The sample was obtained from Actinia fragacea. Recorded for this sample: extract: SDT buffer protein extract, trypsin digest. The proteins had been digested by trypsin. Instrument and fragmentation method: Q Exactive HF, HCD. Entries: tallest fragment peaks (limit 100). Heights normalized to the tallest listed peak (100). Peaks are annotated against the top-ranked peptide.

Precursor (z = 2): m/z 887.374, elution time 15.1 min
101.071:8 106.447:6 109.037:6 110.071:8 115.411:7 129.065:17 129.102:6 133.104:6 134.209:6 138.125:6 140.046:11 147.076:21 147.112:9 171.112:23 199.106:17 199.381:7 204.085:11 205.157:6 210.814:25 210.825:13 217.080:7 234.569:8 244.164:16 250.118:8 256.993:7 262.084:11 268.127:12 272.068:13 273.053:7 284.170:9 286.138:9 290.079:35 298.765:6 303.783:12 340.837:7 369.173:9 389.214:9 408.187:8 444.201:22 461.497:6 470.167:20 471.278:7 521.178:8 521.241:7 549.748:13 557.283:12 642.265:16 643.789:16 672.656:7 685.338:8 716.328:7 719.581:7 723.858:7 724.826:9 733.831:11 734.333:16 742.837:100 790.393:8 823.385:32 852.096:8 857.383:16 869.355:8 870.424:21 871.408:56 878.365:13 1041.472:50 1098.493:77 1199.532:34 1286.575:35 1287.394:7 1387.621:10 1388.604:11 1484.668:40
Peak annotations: [(147.112, "y1"), (284.170, "y2"), (444.201, "y3"), (557.283, "y4"), (685.338, "y5"), (857.383, "y7"), (1041.472, "y9"), (521.241, "y9++"), (1098.493, "y10"), (549.748, "y10++"), (1199.532, "y11"), (1286.575, "y12"), (643.789, "y12++"), (1387.621, "y13"), (1484.668, "y14"), (742.837, "y14++"), (290.079, "b2"), (129.102, "y1-H2O"), (733.831, "y14-H2O++"), (734.333, "y14-NH3++"), (272.068, "b2-H2O"), (470.167, "b4-H2O"), (262.084, "a2"), (878.365, "prec-H2O++"), (171.112, "internal-PT-CO"), (199.106, "internal-PT"), (268.127, "internal-PTS-H2O"), (286.138, "internal-PTS"), (101.071, "immonium Q"), (110.071, "immonium H")]
Best match: EC[+57.0215]PTSTGPSGDQLC[+57.0215]HK (prob. 99%)
Matched intensity: 58%
Observed mass: 1772.733 Da
Residues whose order the peaks leave open: E1-C2, P8-S9, G10-D11